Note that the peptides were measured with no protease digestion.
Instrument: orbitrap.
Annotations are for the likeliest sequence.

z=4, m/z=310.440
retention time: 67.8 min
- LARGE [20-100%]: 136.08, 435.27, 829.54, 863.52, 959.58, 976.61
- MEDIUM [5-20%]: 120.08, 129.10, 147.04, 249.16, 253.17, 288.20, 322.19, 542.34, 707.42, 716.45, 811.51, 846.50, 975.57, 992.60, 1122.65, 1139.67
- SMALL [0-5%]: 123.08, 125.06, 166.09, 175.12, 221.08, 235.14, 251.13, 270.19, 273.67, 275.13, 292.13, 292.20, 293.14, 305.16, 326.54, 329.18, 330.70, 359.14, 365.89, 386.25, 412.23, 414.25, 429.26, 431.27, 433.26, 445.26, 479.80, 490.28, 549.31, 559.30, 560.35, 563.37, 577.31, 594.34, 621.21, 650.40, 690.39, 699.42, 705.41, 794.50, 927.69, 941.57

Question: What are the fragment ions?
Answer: 120.08 F immonium | 136.08 Y immonium | 166.09 y1 | 235.14 a2 | 270.19 internal IR | 273.67 y4-NH3++ | 305.16 y2-NH3 | 322.19 y2 | 414.25 internal IRGS | 429.26 internal RGSK | 433.26 internal YIR | 435.27 y3 | 479.80 y8-H2O++ | 490.28 internal YIRG | 563.37 y4 | 650.40 y5 | 690.39 y6-NH3 | 707.42 y6 | 846.50 y7-NH3 | 863.52 y7 | 959.58 y8-NH3 | 976.61 y8 | 1122.65 y9-NH3 | 1139.67 y9

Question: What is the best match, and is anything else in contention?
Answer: VYIRGSKIRF 99%

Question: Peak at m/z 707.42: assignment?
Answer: For m/z 707.42, the assignment is y6: the last 6 residues (GSKIRF), charge 1+.

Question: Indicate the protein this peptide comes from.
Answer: Small nuclear ribonucleoprotein Sm D3 (SNRPD3, P62318), residues 61 to 70.

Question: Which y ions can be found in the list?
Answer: y1, y2, y3, y4, y5, y6, y7, y8 and y9.